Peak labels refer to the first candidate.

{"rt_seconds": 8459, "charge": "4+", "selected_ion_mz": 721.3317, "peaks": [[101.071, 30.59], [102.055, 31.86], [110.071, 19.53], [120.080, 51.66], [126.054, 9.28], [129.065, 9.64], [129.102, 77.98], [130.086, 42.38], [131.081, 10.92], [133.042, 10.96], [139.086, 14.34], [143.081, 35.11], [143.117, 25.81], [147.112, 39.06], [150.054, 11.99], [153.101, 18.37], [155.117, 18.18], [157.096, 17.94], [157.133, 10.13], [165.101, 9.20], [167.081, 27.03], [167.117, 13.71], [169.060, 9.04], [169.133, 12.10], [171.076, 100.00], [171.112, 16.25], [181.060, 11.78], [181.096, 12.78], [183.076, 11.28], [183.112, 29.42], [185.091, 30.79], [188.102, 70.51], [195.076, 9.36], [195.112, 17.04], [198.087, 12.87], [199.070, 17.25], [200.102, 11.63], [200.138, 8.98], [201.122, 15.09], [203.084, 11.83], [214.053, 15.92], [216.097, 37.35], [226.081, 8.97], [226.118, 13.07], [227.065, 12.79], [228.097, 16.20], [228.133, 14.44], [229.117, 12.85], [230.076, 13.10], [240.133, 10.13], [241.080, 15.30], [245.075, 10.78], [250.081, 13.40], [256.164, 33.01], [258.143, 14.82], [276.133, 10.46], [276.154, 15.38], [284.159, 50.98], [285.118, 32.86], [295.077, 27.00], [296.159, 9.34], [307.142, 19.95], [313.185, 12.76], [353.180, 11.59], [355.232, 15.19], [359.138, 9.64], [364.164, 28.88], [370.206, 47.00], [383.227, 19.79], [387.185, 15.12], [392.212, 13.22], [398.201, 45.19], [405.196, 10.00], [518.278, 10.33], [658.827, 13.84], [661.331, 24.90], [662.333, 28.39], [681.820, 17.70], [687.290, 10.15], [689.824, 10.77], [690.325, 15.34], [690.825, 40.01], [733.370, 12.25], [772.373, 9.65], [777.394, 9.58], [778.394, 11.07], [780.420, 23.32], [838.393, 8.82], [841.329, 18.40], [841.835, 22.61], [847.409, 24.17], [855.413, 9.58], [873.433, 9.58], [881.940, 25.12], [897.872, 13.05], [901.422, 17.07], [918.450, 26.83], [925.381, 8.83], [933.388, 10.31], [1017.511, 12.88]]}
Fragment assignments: 147.112 y(1) +K; 276.154 y(2) +E; 405.196 y(3) +E; 518.278 y(4) +L; 733.370 y(6) +TN; 847.409 y(7) +N; 918.450 y(8) +A; 1017.511 y(9) +V; 658.827 y(12)++ +DLA; 295.077 b(2) +M[Oxidation]M[Oxidation]; 841.329 b(14)++; 897.872 b(15)++ +L; 933.388 b(16)++ +A; 129.102 y(1)-H2O; 130.086 y(1)-NH3; 258.143 y(2)-H2O; 387.185 y(3)-H2O; 901.422 y(8)-NH3; 359.138 b(3)-CH4SO; 101.071 Q immonium; 102.055 E immonium; 841.835 b(14)++ iso1
Best hit: M[Oxidation]M[Oxidation]QTENDLDKAQEDLAVANTNLEEK [secure, 99%]
Modifications: oxidation on M1 and oxidation on M2 | Precursor mass error: +0.7 ppm | Matched intensity: 24% | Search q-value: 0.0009 | Order not shown by the fragments: Q3-E13, T20-N21

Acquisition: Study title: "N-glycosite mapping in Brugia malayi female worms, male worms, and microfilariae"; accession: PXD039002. The material is from Brugia malayi. The sample: material: whole worms; time: adult male; treatment: PNGase F deglycosylation in 18O water; extract: total tryptic peptides (no enrichment). The peptides result from digestion with trypsin. The measurements were made on Q Exactive.